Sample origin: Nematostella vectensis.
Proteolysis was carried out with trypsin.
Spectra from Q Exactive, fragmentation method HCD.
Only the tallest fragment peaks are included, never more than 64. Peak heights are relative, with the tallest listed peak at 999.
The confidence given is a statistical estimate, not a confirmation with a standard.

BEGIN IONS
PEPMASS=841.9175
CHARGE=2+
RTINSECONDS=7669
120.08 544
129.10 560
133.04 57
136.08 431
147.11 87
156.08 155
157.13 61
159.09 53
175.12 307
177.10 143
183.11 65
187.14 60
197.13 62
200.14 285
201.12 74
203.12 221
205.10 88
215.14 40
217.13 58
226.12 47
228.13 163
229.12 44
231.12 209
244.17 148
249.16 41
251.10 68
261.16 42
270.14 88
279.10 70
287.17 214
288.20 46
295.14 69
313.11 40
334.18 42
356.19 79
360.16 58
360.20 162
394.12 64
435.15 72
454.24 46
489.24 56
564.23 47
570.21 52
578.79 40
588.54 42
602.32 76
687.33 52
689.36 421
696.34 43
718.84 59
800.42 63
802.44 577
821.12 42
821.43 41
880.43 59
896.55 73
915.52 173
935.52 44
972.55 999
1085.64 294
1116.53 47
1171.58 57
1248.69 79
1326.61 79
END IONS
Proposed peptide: GFDDYLGIISLEGQR - highly likely
Elemental formula: C75H115N19O25
Theoretical neutral mass: 1681.8312 Da
Share of listed intensity explained: 55%
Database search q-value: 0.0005
Protein match: DED domain-containing protein (NEMVEDRAFT_v1g238813, A7RJV4)
Organism: Nematostella vectensis
Observed mass: 1681.820 Da
Peak identities:
175.12  y1
360.20  y3
489.24  y4
602.32  y5
689.36  y6
802.44  y7
915.52  y8
972.55  y9
1085.64  y10
1248.69  y11
205.10  b2
435.15  b4
177.10  a2
183.11  internal IS-H2O
201.12  internal IS
251.10  internal DY-CO
279.10  internal DY
334.18  internal YLG
394.12  internal DDY
120.08  immonium F
136.08  immonium Y